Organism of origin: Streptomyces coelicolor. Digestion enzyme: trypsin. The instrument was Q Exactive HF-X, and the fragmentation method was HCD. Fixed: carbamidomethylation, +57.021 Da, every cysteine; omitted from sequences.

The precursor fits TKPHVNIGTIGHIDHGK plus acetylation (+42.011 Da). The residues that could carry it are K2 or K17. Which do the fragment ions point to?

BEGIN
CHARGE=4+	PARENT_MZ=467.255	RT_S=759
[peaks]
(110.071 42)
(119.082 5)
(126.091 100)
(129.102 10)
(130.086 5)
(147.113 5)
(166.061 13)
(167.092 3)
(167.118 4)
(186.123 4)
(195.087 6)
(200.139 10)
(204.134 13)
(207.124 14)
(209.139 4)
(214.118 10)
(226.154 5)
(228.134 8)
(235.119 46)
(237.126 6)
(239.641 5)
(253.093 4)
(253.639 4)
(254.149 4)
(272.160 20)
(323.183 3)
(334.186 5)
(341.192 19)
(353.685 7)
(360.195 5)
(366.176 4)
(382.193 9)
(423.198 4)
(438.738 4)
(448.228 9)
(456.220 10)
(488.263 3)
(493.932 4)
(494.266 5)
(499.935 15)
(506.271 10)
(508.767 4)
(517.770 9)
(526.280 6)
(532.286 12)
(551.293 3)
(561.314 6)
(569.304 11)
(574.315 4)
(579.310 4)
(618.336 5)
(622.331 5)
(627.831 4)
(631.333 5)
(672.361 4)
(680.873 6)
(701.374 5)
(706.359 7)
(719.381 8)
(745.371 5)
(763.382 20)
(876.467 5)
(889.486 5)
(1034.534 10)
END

The modification is on K2: TK[+42.0106]PHVNIGTIGHIDHGK. The modification must be on K2, not on K17, to fit b(2) at 272.160, y(3) at 341.192 and y(7) at 763.382.

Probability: 99%
Fragment annotation: immonium H 110.071; immonium K(ac)-NH3 126.091; y(1)-H2O 129.102; y(1)-NH3 130.086; y(1) 147.113; int(GH-CO) 167.092; y(2)-H2O 186.123; int(GH) 195.087; int(NI-CO) 200.139; y(2) 204.134; int(PH-CO) 207.124; int(VN) 214.118; int(NI) 228.134; int(PH) 235.119; int(DH) 253.093; b(4)++ 253.639; b(2)-H2O 254.149; b(2) 272.160; y(3)-H2O 323.183; int(PHV) 334.186; y(3) 341.192; y(6)++ 353.685; b(6)++ 360.195; int(HID) 366.176; y(7)++ 382.193; int(GHID) 423.198; y(8)++ 438.738; int(PHVN) 448.228; y(4) 456.220; b(4)-H2O 488.263; y(14)+++ 499.935; b(4) 506.271; y(10)-H2O++ 508.767; y(10)++ 517.770; y(15)+++ 532.286; y(5)-H2O 551.293; int(PHVNI) 561.314; y(5) 569.304; y(11)++ 574.315; int(PHVNIG) 618.336; y(12)-H2O++ 622.331; y(12)++ 631.333; y(13)-NH3++ 672.361; y(13)++ 680.873; b(6)-H2O 701.374; y(6) 706.359; b(6) 719.381; y(7)-H2O 745.371; y(7) 763.382; y(8) 876.467; b(8) 889.486; y(10) 1034.534